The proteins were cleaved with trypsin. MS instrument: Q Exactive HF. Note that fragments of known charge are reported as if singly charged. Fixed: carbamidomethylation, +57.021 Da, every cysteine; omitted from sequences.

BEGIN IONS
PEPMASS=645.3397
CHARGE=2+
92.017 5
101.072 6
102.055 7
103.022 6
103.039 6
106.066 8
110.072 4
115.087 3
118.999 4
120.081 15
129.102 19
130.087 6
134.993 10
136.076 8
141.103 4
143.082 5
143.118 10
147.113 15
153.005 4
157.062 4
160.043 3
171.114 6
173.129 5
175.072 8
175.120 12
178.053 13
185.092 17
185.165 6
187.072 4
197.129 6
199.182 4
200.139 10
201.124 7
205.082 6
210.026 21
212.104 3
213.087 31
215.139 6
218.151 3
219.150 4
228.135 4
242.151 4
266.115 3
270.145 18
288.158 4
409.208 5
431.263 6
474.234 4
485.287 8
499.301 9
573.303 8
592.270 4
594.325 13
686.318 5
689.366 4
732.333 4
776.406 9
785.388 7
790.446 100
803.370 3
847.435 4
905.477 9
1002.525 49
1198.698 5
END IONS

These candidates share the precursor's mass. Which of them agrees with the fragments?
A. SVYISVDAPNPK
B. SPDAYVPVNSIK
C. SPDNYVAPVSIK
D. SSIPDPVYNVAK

SSIPDPVYNVAK, choice D. Matches (b and y ions) = 1 for A, 2 for B, 2 for C and 9 for D.

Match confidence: 99%
Fragment annotation: 147.113 y1 | 218.151 y2 | 431.263 y4 | 594.325 y5 | 790.446 y7 | 905.477 y8 | 1002.525 y9 | 175.072 b2 | 288.158 b3 | 129.102 y1-H2O | 130.087 y1-NH3 | 200.139 y2-H2O | 201.124 y2-NH3 | 157.062 b2-H2O | 270.145 b3-H2O | 143.118 internal VA-CO | 171.114 internal VA | 185.092 internal PD-CO | 197.129 internal PV | 213.087 internal PD | 409.208 internal PDPV | 474.234 internal PVYN | 573.303 internal PVYNV | 686.318 internal PDPVYN | 136.076 Imm-Y